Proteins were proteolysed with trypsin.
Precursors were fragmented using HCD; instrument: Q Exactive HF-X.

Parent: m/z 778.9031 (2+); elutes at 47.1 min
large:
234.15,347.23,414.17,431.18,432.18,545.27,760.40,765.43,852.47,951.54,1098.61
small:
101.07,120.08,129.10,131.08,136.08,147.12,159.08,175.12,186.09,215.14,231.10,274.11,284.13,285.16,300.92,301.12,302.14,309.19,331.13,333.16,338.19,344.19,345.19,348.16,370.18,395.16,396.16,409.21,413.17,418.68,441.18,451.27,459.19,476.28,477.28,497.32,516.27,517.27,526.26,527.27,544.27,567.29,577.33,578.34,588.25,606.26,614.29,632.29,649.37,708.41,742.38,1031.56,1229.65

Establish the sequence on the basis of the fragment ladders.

Precursor neutral mass is 1555.792 Da (m/z 778.9031, charge state 2+).

From the C-terminus, the y series, with water plus one proton (19.018) as its origin:
y1 175.12: +156.10 = R
y2 338.19: +163.07 = Y
y3 451.27: +113.08 = L/I
y? 708.41: +257.14 = a gap that may be E + K, or R + T (this step gives no order)
y? 765.43: +57.02 = G
y? 852.47: +87.04 = S
y? 951.54: +99.07 = V
y? 1098.61: +147.07 = F
Remainder from the last y ion to MH+: 458.19 = an unresolved gap

Reading from the N-terminal end, the b series starts at a proton (1.007):
b2 159.08: +158.07 = a gap that may be A + S, or G + T (this step gives no order)
b3 274.11: +115.03 = D
b4 331.13: +57.02 = G
b5 459.19: +128.06 = Q
b6 606.26: +147.07 = F

Putting the steps together: {158.07}DGQFVSG{257.14}LYR. This is not a full sequence. L is written for L/I.

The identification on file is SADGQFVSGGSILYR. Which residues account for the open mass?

Gap 158.07 -> SA (158.069)
Gap 257.14 -> GSI (257.138)
Calculated mass 1555.763 Da; observed 1555.792 Da.

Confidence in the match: 99%
What each peak is:
852.47 → y8
951.54 → y9
1098.61 → y10
765.43 → y7
301.12 → internal DGQ
159.08 → b2
175.12 → y1
274.11 → b3
459.19 → b5
120.08 → immonium F
588.25 → b6-H2O
606.26 → b6
476.28 → y9^2+
136.08 → immonium Y
338.19 → y2
441.18 → b5-H2O
708.41 → y6
131.08 → a2
451.27 → y3
331.13 → b4
333.16 → internal GQF
101.07 → immonium Q